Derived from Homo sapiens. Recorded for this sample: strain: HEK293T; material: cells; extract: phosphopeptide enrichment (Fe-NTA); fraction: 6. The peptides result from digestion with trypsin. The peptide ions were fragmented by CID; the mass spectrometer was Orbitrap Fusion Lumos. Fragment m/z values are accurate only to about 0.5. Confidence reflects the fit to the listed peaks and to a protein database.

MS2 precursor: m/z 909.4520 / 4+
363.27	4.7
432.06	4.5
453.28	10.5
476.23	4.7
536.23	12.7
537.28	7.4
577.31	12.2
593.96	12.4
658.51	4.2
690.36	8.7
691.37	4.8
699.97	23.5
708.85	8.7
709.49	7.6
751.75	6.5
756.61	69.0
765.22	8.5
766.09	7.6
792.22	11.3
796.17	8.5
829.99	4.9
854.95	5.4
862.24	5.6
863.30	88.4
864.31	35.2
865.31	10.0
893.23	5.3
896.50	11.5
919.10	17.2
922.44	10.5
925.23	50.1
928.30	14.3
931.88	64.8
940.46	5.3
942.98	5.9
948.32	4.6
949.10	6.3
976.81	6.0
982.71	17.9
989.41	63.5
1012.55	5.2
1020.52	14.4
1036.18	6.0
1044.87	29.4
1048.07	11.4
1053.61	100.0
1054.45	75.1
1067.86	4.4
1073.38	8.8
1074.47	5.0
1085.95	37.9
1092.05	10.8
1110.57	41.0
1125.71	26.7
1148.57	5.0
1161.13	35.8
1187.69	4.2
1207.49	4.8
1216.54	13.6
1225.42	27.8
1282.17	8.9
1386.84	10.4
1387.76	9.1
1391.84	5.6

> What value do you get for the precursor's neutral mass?
(m/z − 1.00728) × 4 = 3633.779 Da.

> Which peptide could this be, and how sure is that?
[TMT6plex]-GQS[Phospho]PLAPLLETLEDPSASHGGQTDAYLTLTSR, near certain

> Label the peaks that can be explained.
363.27 y3 | 476.23 y4 | 577.31 y5 | 690.36 y6 | 931.88 y18++ | 989.41 y19++ | 1053.61 y20++ | 1225.42 y23++ | 854.95 y24+++ | 1386.84 y26++ | 925.23 y26+++ | 792.22 b5 | 863.30 b6 | 1073.38 b8 | 593.96 b9++ | 708.85 b11++ | 1391.84 b25++ | 922.44 y18-H2O++ | 691.37 y6 isotope | 864.31 b6 isotope | 1074.47 b8 isotope

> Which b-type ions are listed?
b5, b6, b8, b9, b11 and b25.

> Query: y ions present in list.
y3, y4, y5, y6, y18, y19, y20, y23, y24 and y26.

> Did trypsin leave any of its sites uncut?
No missed cleavages.

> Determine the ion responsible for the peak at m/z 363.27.
The signal at m/z 363.27 corresponds to y3, namely the last 3 residues (TSR), charge 1+.